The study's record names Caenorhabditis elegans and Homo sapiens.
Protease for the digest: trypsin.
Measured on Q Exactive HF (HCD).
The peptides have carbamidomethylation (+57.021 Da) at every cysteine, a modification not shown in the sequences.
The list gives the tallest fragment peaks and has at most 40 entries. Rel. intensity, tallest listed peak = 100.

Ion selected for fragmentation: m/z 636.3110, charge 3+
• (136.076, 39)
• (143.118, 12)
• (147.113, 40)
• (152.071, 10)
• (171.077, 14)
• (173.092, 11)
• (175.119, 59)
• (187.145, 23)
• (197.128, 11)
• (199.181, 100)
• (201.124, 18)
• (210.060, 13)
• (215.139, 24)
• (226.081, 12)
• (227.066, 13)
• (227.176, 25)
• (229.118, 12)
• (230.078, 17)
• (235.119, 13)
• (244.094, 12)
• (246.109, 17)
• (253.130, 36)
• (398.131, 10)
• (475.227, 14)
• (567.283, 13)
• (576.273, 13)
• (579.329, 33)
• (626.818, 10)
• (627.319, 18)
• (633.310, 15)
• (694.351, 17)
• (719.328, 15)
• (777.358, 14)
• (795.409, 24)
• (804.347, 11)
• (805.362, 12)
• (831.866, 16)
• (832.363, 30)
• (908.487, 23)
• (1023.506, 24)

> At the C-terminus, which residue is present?
Lysine [K].

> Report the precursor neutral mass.
With 1.00728 as the proton mass, (m/z − 1.00728) × 3 = 1905.911 Da.

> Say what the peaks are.
y1+ (147.11), int. LT-CO (187.15), int. LT-H2O (197.13), a2+ (199.18), int. DL-CO (201.12), int. LT (215.14), b2+ (227.18), int. DL (229.12), int. DN (230.08), int. QD (244.09), y9-H2O++ (567.28), y4+ (579.33), y10++ (633.31), y5+ (694.35), y12++ (719.33), y6+ (795.41), y14-H2O++ (831.87), y14-NH3++ (832.36), y7+ (908.49), y8+ (1023.51)

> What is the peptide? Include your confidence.
LIQDGDNQDLTDERFK
Confidence in the match: 99%

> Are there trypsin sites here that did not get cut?
Yes, 1; the enzyme did not cut after R14.

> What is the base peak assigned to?
The ion a2+ accounts for m/z 199.181: the first 2 residues (LI), charge 1+, minus CO.